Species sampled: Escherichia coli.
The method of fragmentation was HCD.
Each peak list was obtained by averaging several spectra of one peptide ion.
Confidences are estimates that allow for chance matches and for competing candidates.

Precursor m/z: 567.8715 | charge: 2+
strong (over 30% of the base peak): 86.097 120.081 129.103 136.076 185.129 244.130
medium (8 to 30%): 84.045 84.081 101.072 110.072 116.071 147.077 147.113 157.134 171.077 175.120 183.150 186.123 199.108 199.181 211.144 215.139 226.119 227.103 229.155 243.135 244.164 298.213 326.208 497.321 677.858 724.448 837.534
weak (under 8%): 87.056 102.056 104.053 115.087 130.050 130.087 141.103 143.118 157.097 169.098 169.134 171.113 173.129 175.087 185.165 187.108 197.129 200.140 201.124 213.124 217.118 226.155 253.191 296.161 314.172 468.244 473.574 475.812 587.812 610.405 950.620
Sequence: ALLINLPPRK [0.98]
Formula: C53H95N15O12
Matched intensity: 41%
Bonds covered: 6 of 9
Order taken from the database: A1-L2, P7-R9
Fragment ions: K-NH3 immonium at 84.081 | L/I immonium at 86.097 | N immonium at 87.056 | y1-H2O at 129.103 | y1-NH3 at 130.087 | y1 at 147.113 | a2 at 157.134 | b2 at 185.129 | b3 at 298.213 | y8^2+ at 475.812 | y4 at 497.321 | y5 at 610.405 | y6 at 724.448 | y7 at 837.534 | y8 at 950.620